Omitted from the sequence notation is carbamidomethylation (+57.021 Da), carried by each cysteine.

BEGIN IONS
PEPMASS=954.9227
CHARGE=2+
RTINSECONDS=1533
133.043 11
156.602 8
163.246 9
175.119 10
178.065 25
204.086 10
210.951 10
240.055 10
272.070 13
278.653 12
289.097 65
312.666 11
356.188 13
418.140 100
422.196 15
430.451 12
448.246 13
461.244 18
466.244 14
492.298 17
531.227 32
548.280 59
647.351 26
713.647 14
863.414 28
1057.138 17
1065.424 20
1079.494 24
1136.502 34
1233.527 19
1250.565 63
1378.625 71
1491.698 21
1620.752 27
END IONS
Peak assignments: y1 = 175.12, y4 = 461.24, y5 = 548.28, y6 = 647.35, y8 = 863.41, y10 = 1079.49, y11 = 1136.50, y12 = 1250.57, y13 = 1378.63, y14 = 1491.70, y15 = 1620.75, b2 = 289.10, b3 = 418.14, b4 = 531.23, y12-17 = 1233.53, b2-17 = 272.07, a1 = 133.04
Call: CQEIQNGSESEVSASQR (99%)
Chemical formula: C73H121N25O33S | Precursor error: +1.5 ppm | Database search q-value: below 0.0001 | Protein match: Protein SGT1 homolog (Sugt1, Q9CX34)

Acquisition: Organism(s): Mus musculus. Sample details: material: brain tryptic digest; dose: 100 ng peptide injected. Protein cleavage by trypsin. Instrument: Q Exactive (fragmentation by HCD).